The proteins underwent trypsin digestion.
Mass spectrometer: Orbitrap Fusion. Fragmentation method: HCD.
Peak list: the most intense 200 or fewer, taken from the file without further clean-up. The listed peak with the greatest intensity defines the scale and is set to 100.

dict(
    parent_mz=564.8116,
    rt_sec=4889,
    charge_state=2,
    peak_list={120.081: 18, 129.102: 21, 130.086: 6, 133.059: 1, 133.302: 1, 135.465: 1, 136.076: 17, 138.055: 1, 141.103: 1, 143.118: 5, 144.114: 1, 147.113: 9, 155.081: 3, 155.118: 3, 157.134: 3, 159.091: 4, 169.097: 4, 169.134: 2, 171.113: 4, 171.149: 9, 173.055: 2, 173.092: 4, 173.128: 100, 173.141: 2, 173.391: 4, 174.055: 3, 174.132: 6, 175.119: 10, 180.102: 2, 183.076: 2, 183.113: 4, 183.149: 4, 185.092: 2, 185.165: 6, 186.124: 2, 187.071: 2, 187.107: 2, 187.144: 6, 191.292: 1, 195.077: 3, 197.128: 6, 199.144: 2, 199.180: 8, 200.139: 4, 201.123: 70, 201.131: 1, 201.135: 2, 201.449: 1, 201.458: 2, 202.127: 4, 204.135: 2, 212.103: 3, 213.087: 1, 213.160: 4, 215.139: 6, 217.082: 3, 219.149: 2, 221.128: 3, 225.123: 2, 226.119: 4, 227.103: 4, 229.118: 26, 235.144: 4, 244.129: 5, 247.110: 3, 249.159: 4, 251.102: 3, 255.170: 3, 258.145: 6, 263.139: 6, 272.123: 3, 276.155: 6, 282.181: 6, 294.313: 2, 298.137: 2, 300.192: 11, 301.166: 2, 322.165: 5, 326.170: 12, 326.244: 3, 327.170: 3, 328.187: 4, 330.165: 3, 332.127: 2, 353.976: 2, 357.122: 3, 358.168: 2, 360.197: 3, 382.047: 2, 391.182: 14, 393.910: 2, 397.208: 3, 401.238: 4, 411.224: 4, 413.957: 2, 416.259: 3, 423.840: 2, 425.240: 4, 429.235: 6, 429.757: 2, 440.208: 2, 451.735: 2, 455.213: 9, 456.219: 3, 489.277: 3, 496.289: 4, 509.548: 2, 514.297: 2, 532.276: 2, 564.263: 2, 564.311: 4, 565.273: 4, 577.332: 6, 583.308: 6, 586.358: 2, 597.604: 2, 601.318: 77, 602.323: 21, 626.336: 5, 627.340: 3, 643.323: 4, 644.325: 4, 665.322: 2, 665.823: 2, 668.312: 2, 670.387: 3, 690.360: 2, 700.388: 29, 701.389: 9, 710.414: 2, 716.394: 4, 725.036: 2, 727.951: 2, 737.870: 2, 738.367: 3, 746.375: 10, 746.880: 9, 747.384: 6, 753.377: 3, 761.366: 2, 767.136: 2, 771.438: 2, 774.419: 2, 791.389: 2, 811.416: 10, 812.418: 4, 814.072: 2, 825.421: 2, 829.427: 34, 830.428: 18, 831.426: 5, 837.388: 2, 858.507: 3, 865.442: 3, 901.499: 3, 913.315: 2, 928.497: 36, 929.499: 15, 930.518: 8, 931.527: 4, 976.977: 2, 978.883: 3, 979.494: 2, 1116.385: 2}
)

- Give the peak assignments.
  129.102 = y1-18 | 130.086 = y1-17 | 147.113 = y1 | 169.134 = internal-VP-28 | 173.128 = a2 | 183.113 = b2-18 | 185.165 = internal-LV-28 | 197.128 = internal-VP | 201.123 = b2 | 213.160 = internal-LV | 229.118 = internal-VE | 258.145 = y2-18 | 276.155 = y2 | 282.181 = b3-18 | 300.192 = b3 | 301.166 = y5^2 | 326.170 = internal-EVP | 328.187 = internal-VEV | 391.182 = y3 | 401.238 = a4 | 411.224 = b4-18 | 425.240 = internal-VEVP | 429.235 = b4 | 455.213 = internal-PIDE | 456.219 = internal-PIDE M+1 | 583.308 = y5-18 | 601.318 = y5 | 602.323 = y5 M+1 | 700.388 = y6 | 701.389 = y6 M+1 | 811.416 = y7-18 | 812.418 = y7-18 M+1 | 829.427 = y7 | 830.428 = y7 M+1 | 831.426 = y7 M+2 | 928.497 = y8 | 929.499 = y8 M+1

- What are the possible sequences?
  1. SLVEVPIDEK | 0.99

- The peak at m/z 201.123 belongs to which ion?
  The ion at m/z 201.123 is b2, corresponding to the first 2 residues (SL), charge 1+.

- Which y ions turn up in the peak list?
  y1, y2, y3, y5, y6, y7 and y8.

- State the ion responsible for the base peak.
  m/z 173.128: a2, the first 2 residues (SL), charge 1+, minus CO.